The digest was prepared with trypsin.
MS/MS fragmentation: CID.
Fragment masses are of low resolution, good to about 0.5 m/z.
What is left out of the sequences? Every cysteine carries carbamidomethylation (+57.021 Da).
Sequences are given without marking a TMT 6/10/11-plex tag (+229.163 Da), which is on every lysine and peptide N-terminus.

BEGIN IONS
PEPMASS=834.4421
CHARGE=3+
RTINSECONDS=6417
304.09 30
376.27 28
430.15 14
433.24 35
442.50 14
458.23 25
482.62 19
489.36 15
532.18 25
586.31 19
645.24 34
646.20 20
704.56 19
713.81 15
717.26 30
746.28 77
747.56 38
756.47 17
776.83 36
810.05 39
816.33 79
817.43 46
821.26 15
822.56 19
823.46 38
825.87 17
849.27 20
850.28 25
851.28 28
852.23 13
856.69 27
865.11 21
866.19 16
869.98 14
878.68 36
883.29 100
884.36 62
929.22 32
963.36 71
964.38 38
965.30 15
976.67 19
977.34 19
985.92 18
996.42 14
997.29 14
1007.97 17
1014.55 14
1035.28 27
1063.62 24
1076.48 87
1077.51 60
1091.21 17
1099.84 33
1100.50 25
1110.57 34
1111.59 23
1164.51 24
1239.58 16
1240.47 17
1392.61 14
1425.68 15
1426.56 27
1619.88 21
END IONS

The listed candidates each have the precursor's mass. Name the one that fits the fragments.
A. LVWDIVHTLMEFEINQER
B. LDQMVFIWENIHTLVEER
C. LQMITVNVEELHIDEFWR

LDQMVFIWENIHTLVEER, option B. Totals of matched b and y ions: 7 for A, 24 for B and 6 for C.

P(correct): 0.99
Peak identities: 304.09 -> y2, 430.15 -> a2, 433.24 -> y3, 458.23 -> b2, 532.18 -> y4, 586.31 -> b3, 645.24 -> y5, 713.81 -> y11++, 717.26 -> b4, 746.28 -> y6, 810.05 -> b11++, 816.33 -> b5, 817.43 -> b5 13C, 878.68 -> b12++, 883.29 -> y7, 884.36 -> y7 13C, 929.22 -> b13++, 963.36 -> b6, 964.38 -> b6 13C, 985.92 -> b14++, 996.42 -> y8, 1035.28 -> b15++, 1076.48 -> b7, 1077.51 -> b7 13C, 1099.84 -> b16++, 1110.57 -> y9, 1111.59 -> y9 13C, 1164.51 -> b17++, 1239.58 -> y10, 1425.68 -> y11